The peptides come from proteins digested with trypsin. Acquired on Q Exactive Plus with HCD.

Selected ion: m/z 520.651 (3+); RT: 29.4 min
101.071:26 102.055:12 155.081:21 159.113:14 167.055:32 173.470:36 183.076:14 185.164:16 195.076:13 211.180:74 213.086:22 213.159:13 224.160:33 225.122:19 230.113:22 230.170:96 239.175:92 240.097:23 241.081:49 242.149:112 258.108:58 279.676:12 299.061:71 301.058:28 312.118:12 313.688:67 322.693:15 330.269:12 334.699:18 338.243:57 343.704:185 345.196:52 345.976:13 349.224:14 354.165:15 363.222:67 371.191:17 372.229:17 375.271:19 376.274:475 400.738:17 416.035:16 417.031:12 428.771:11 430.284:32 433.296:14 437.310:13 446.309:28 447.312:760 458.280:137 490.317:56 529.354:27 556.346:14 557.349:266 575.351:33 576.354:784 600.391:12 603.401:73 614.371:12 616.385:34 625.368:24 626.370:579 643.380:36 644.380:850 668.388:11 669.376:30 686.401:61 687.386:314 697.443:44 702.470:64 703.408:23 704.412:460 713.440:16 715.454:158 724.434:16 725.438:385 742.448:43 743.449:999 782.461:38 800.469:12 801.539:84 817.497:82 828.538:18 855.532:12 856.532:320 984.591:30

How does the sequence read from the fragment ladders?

Given a precursor m/z of 520.651 and a charge of 3+, the neutral mass equals 1558.931 Da.

For the y series, read from the C-terminus and start from water plus a proton (19.018):
y1 376.274: +357.256 = K(+229.16)
y2 447.312: +71.038 = A
y3 576.354: +129.042 = E
y4 704.412: +128.058 = Q
y5 817.497: +113.085 = L/I
Step from the last y ion to MH+: 742.44 = unidentified residues

The b ladder begins at 1.007 (a proton) and is read from the N-terminus:
b1 345.196: +344.189 = D with the terminal +229.16
b2 458.280: +113.084 = L/I
b3 557.349: +99.069 = V
b4 644.380: +87.031 = S
b5 743.449: +99.069 = V
b6 856.532: +113.083 = L/I
b7 984.591: +128.059 = Q
What is left from the last b ion to MH+ less water: 557.34 = unidentified residues

This spectrum was matched to [TMT6plex]-DLVSVLQEAK[TMT6plex], which has a computed mass of 1558.934 Da. The masses do not tell L from I, so that choice is not read from the ladders.

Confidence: 99%
Fragment matches: 101.07: immonium Q; 102.06: immonium E; 185.16: int LV-CO; 213.16: int LV; 224.16: y2^2+; 230.11: int QE-CO; 230.17: tag ion; 240.10: int QE-H2O; 242.15: int LQ; 258.11: int QE; 279.68: y3-H2O^2+; 343.70: y4-H2O^2+; 345.20: b1; 371.19: int LQE; 376.27: y1; 400.74: y5-NH3^2+; 430.28: a2; 447.31: y2; 458.28: b2; 529.35: a3; 557.35: b3; 576.35: y3; 616.39: a4; 626.37: b4-H2O; 644.38: b4; 686.40: y4-H2O; 687.39: y4-NH3; 704.41: y4; 715.45: a5; 725.44: b5-H2O; 743.45: b5; 800.47: y5-NH3; 817.50: y5; 828.54: a6; 856.53: b6; 984.59: b7